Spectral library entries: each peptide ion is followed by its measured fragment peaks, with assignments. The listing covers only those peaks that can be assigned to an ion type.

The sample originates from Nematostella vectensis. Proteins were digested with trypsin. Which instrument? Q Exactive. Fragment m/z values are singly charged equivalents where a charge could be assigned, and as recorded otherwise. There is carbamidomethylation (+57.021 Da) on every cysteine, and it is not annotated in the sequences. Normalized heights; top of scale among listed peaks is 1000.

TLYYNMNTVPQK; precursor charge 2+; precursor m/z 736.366
104.053;147 M immonium
129.102;352 y1-H2O+
130.086;107 y1-NH3+
136.076;576 Y immonium
147.113;158 y1+
187.144;698 a2+
201.123;42 int. TV
215.139;371 b2+
216.098;37 int. NT
226.118;239 int. PQ
372.224;1000 y3+
378.200;101 b3+
441.176;40 int. YYN
471.290;43 y4+
572.340;34 y5+
686.384;80 y6+
817.423;93 y7+
931.465;186 y8+
1094.536;302 y9+
1257.595;129 y10+
Confidence: almost certain

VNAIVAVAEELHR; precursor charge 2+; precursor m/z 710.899
299.173;28 int. NAI
370.246;30 a4+
398.239;116 b4+
425.266;25 y3+
497.308;42 b5+
568.349;38 b6+
683.346;76 y5+
702.379;39 precursor-NH3++
754.383;183 y6+
853.451;150 y7+
924.489;269 y8+
1023.557;303 y9+
1136.636;46 y10+
1207.672;43 y11+
1420.786;1000 precursor+
Confidence: almost certain

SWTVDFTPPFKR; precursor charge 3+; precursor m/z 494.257
120.081;473 F immonium
159.092;84 W immonium
173.129;390 int. TV-CO
175.119;125 y1+
183.113;35 int. TV-H2O
201.124;143 int. TV
235.106;67 int. DF-CO
246.124;438 a2+
263.103;50 int. DF
274.119;224 b2+
274.170;36 y4++
298.139;35 int. TVD-H2O
316.150;111 int. TVD
364.150;41 int. DFT
373.222;42 y6++
470.275;34 int. PPFK
547.335;180 y4+
627.363;39 y5-NH3+
644.388;1000 y5+
745.433;152 y6+
874.496;39 y7-H2O+
892.501;128 y7+
1007.529;458 y8+
1106.599;56 y9+
1207.647;95 y10+
Confidence: almost certain